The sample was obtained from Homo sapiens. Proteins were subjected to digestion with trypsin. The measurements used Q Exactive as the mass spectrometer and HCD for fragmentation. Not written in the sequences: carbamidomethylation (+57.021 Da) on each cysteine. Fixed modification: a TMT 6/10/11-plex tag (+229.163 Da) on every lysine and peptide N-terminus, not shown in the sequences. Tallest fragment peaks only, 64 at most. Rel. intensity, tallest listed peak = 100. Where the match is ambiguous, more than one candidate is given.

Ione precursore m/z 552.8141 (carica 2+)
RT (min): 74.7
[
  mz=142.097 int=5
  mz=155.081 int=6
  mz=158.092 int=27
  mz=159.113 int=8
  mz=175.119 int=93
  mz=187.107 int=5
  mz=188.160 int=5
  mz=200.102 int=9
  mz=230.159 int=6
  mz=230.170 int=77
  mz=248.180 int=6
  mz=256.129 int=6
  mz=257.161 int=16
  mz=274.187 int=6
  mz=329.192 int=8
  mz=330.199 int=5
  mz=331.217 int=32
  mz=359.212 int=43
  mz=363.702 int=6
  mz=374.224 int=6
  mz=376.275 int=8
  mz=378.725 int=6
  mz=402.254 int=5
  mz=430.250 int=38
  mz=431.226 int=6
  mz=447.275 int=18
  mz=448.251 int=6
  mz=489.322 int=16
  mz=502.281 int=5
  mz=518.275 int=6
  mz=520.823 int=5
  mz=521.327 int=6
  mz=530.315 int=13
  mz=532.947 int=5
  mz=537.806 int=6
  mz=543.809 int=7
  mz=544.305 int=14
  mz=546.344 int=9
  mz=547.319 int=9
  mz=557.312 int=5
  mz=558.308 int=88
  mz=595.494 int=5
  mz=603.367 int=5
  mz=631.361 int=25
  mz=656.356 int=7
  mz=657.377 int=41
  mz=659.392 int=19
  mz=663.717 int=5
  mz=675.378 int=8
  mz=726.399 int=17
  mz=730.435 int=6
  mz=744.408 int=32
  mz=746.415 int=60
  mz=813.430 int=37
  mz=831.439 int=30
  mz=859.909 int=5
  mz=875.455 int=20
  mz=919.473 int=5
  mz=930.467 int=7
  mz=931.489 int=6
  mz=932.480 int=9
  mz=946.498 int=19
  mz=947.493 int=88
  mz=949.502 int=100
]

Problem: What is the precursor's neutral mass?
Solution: It is 1103.614 Da, since (m/z − 1.00728) × 2 gives that value.

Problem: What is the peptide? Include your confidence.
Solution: EAQVSSVR [confident]

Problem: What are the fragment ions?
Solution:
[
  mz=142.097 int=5 unknown
  mz=155.081 int=6 unknown
  mz=158.092 int=27 y1-NH3
  mz=159.113 int=8 VS-CO internal
  mz=175.119 int=93 y1
  mz=187.107 int=5 VS internal
  mz=188.160 int=5 unknown
  mz=200.102 int=9 AQ internal
  mz=230.159 int=6 unknown
  mz=230.170 int=77 whole tag
  mz=248.180 int=6 unknown
  mz=256.129 int=6 unknown
  mz=257.161 int=16 y2-NH3
  mz=274.187 int=6 y2
  mz=329.192 int=8 unknown
  mz=330.199 int=5 unknown
  mz=331.217 int=32 a1
  mz=359.212 int=43 b1
  mz=363.702 int=6 unknown
  mz=374.224 int=6 unknown
  mz=376.275 int=8 unknown
  mz=378.725 int=6 unknown
  mz=402.254 int=5 a2
  mz=430.250 int=38 b2
  mz=431.226 int=6 y4-NH3
  mz=447.275 int=18 unknown
  mz=448.251 int=6 y4
  mz=489.322 int=16 unknown
  mz=502.281 int=5 unknown
  mz=518.275 int=6 unknown
  mz=520.823 int=5 unknown
  mz=521.327 int=6 unknown
  mz=530.315 int=13 a3
  mz=532.947 int=5 unknown
  mz=537.806 int=6 unknown
  mz=543.809 int=7 prec-H2O++
  mz=544.305 int=14 prec-NH3++
  mz=546.344 int=9 unknown
  mz=547.319 int=9 y5
  mz=557.312 int=5 unknown
  mz=558.308 int=88 b3
  mz=595.494 int=5 unknown
  mz=603.367 int=5 unknown
  mz=631.361 int=25 unknown
  mz=656.356 int=7 unknown
  mz=657.377 int=41 b4
  mz=659.392 int=19 unknown
  mz=663.717 int=5 unknown
  mz=675.378 int=8 y6
  mz=726.399 int=17 b5-H2O
  mz=730.435 int=6 unknown
  mz=744.408 int=32 b5
  mz=746.415 int=60 y7
  mz=813.430 int=37 b6-H2O
  mz=831.439 int=30 b6
  mz=859.909 int=5 unknown
  mz=875.455 int=20 unknown
  mz=919.473 int=5 unknown
  mz=930.467 int=7 unknown
  mz=931.489 int=6 unknown
  mz=932.480 int=9 unknown
  mz=946.498 int=19 unknown
  mz=947.493 int=88 unknown
  mz=949.502 int=100 unknown
]

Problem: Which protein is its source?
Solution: Junction-mediating and -regulatory protein (JMY, Q8N9B5), residues 174 to 181.